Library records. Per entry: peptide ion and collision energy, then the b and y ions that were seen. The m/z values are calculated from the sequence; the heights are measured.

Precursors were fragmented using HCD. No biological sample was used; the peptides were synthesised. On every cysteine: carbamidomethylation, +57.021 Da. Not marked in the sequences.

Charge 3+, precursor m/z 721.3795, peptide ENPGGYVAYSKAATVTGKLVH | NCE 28
[156.077, 56] y1
[244.093, 33] b2
[255.145, 12] y2
[327.700, 4] y6^2
[368.229, 6] y3
[377.235, 4] y7^2
[427.758, 2] y8^2
[463.277, 2] y9^2
[498.795, 2] y10^2
[553.346, 10] y5
[562.843, 4] y11^2
[606.359, 12] y12^2
[618.252, 2] b6
[654.393, 23] y6
[687.891, 15] y13^2
[723.409, 37] y14^2
[753.462, 10] y7
[772.943, 31] y15^2
[854.509, 25] y8
[882.986, 42] y17^2
[911.497, 35] y18^2
[925.547, 12] y9
[960.023, 100] y19^2
[996.584, 13] y10
[1124.679, 4] y11
[1211.711, 4] y12
[1445.811, 2] y14

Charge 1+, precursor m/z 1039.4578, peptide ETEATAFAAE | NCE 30
[219.098, 39] y2
[231.098, 56] b2
[360.140, 33] b3
[431.177, 41] b4
[532.225, 38] b5
[603.262, 100] b6
[750.330, 33] b7
[821.368, 33] b8

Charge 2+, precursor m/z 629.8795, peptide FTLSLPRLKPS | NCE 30
[106.050, 2] y1
[203.103, 100] y2
[249.123, 20] b2
[331.198, 2] y3
[362.207, 1] b3
[449.239, 4] b4
[505.821, 21] y9^2
[556.345, 13] y10^2
[577.358, 6] b10^2
[697.436, 36] y6
[810.520, 9] y7
[815.477, 1] b7
[897.552, 31] y8
[928.561, 2] b8
[1010.636, 24] y9
[1056.656, 32] b9
[1111.683, 4] y10

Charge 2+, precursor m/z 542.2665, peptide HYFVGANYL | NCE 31
[132.102, 26] y1
[295.165, 29] y2
[301.130, 45] b2
[302.648, 6] b5^2
[448.198, 35] b3
[476.719, 4] b8^2
[547.266, 32] b4
[604.288, 57] b5
[675.325, 51] b6
[789.368, 100] b7
[952.431, 12] b8